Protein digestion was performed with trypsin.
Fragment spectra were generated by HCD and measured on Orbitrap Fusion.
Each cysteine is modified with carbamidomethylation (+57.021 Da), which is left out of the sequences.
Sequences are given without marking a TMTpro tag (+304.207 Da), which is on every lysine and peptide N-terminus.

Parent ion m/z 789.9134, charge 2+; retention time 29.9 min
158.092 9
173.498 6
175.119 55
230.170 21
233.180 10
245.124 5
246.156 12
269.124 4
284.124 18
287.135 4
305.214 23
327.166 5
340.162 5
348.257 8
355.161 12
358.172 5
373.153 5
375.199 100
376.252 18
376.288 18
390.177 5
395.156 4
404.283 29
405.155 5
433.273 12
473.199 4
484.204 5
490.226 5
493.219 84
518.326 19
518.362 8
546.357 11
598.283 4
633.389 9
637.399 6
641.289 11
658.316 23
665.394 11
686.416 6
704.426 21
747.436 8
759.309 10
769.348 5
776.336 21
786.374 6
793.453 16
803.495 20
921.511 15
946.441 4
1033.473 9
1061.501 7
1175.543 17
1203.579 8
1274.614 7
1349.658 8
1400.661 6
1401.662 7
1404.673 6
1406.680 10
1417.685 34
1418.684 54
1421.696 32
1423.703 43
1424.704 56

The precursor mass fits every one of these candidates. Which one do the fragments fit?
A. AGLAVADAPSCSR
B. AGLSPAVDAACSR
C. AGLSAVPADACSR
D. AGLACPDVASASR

C

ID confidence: almost certain
Ions assigned:
y1-NH3 158.09
y1 175.12
y2-NH3 245.12
int(PAD) 284.12
whole tag 305.21
a1 348.26
int(PADA) 355.16
b1 376.25
y3-NH3 405.16
b2 433.27
y4 493.22
a3 518.36
b3 546.36
b4 633.39
b5-H2O 686.42
b5 704.43
y7-NH3 759.31
y7 776.34
b6 803.50
y9 946.44
y10 1033.47
y12 1203.58